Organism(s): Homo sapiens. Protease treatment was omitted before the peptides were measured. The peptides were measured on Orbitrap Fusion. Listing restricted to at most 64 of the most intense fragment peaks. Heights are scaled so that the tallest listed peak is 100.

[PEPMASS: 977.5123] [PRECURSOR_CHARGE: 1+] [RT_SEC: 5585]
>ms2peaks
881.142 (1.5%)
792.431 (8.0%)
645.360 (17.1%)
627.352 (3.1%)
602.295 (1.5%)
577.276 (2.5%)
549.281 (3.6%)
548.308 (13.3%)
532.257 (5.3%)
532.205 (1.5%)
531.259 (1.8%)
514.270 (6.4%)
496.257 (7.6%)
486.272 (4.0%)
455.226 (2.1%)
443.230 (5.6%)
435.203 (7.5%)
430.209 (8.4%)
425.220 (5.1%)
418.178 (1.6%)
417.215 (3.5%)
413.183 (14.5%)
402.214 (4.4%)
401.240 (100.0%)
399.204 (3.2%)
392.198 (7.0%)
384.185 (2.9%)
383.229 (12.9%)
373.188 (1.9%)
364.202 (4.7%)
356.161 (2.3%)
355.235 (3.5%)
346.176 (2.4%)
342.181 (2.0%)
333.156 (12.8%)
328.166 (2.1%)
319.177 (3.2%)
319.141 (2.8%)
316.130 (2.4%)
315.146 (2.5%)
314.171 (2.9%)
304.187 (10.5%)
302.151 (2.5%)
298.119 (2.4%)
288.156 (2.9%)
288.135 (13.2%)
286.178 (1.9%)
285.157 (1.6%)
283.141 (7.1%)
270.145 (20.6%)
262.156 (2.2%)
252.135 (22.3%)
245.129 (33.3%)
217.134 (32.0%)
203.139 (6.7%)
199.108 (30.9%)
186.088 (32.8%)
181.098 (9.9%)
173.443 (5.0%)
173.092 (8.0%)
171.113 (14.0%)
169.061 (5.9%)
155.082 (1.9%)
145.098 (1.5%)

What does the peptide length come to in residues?
The peptide has 9 residues.

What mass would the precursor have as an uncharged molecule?
Using (m/z − 1.00728) × 1, the mass is 976.505 Da.

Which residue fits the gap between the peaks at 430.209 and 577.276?
With a residue mass of 147.068, phenylalanine (F) matches the gap of 147.067.

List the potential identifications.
{"GQFPFPTAL": "near certain, 99%"}

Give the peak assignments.
ion	m/z
int(TA-CO)	145.098
int(TA-H2O)	155.082
int(PT-CO)	171.113
int(TA)	173.092
int(PT-H2O)	181.098
b2	186.088
int(PT)	199.108
y2	203.139
int(FP-CO)	217.134
int(FP)	245.129
int(PTA-H2O)	252.135
int(PTA)	270.145
y3-H2O	286.178
y3	304.187
int(FPT-H2O)	328.166
b3	333.156
int(PFP)	342.181
int(FPT)	346.176
int(QFP)	373.188
y4-H2O	383.229
int(FPF)	392.198
y4	401.240
a4	402.214
b4-NH3	413.183
int(FPTA)	417.215
b4	430.209
int(PFPT)	443.230
int(PFPTA)	514.270
y5	548.308
a5	549.281
b5	577.276
y6-H2O	627.352
y6	645.360
y7	792.431

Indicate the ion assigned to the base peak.
The ion y4 accounts for m/z 401.240: the last 4 residues (PTAL), charge 1+.